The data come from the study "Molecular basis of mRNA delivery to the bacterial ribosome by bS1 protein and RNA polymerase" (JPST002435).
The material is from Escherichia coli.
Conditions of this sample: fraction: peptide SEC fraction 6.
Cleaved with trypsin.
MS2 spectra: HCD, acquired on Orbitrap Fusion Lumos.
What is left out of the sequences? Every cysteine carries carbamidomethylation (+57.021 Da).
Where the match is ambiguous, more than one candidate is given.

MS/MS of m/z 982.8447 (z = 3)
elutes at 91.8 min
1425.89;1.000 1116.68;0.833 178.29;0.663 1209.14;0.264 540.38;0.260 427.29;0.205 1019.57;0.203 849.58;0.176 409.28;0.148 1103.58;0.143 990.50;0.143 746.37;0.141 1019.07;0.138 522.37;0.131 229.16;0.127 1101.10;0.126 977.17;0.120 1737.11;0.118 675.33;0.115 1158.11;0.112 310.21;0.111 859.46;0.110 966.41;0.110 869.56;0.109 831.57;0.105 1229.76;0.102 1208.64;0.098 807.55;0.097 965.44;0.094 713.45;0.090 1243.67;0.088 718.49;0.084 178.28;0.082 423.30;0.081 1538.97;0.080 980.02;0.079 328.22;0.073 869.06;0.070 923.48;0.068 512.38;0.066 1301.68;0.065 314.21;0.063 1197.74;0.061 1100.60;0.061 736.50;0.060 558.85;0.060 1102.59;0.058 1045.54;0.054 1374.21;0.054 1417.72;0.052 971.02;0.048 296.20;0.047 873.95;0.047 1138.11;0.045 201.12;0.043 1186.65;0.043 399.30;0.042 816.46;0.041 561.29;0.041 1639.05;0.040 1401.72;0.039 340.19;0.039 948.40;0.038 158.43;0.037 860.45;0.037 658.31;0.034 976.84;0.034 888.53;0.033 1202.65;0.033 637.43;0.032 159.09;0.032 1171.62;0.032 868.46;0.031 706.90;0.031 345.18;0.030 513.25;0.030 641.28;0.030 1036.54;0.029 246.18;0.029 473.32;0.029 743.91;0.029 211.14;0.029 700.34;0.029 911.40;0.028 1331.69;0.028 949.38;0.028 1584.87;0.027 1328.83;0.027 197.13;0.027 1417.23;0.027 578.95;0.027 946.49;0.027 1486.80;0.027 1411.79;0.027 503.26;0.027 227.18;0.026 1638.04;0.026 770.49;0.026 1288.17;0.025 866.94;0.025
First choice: ISGSWTDYPLEIVEIGAGEILDDGLRK - 90%
PTMs: none | Molecular formula: C132H208N32O44 | Error: +3.4 ppm | Share of listed intensity explained: 18% | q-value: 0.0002 | Measured neutral mass: 2945.512 Da | Residues whose order the peaks leave open: G3-S4, P9-I12, V13-I15, A17-I20, L21-D23, G24-K27
What each peak is:
mz,ion
159.09,imm. W
201.12,b2
345.18,b4
473.32,y4
513.25,b5-H2O
816.46,y7
976.84,precursor-H2O+++
977.17,precursor-NH3+++
1019.07,y19++
1019.57,y19++ 13C
1100.60,y20++
1101.10,y20++ 13C
1158.11,y21++
1186.65,y11
1208.64,y22++
1209.14,y22++ 13C
1243.67,y12
1301.68,y23++
1417.23,y26++
1417.72,y26++ 13C
1584.87,y15
Looks chimeric with: LEKLDIATGETVEFAEVLMIANGEEVK [z=3] - y2 246.18, y5 561.29, y6 675.33, y7 746.37, y8 859.46, y9 990.50, y10 1103.58, b11 1171.62, y11 1202.65, y12 1331.69